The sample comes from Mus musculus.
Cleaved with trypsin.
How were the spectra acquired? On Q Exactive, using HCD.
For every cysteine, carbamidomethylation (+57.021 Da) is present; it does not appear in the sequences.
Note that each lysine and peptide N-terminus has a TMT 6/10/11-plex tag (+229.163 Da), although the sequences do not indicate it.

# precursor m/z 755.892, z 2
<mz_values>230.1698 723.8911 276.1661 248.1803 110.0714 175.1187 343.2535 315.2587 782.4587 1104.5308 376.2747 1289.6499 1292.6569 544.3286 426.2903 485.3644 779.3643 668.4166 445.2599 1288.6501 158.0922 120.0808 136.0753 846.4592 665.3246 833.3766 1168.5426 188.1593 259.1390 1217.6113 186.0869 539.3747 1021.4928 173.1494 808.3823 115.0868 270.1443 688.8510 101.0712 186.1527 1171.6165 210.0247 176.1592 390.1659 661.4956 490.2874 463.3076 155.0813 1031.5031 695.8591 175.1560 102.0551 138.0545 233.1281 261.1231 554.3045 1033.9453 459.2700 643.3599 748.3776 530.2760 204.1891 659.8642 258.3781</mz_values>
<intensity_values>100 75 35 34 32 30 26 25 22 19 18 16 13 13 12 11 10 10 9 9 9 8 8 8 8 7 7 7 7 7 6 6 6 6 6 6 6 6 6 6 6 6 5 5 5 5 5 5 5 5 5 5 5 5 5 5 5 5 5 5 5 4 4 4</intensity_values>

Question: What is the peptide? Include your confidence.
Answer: LM(ox)IENPYETR
Reliability: 0.99

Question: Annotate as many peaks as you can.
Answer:
175.12  y1
276.17  y2
665.32  y5
779.36  y6
1021.49  y8
343.25  b1
490.29  b2
846.46  b5
158.09  y1-NH3
259.14  y2-NH3
1104.53  y9-CH4SO
426.29  b2-CH4SO
539.37  b3-CH4SO
668.42  b4-CH4SO
782.46  b5-CH4SO
1171.62  b8-CH4SO
1217.61  b8-H2O
315.26  a1
723.89  precursor-CH4SO^2
390.17  internal M(ox)IE
102.06  immonium E
136.08  immonium Y
230.17  cleaved tag

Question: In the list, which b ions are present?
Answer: b1, b2 and b5.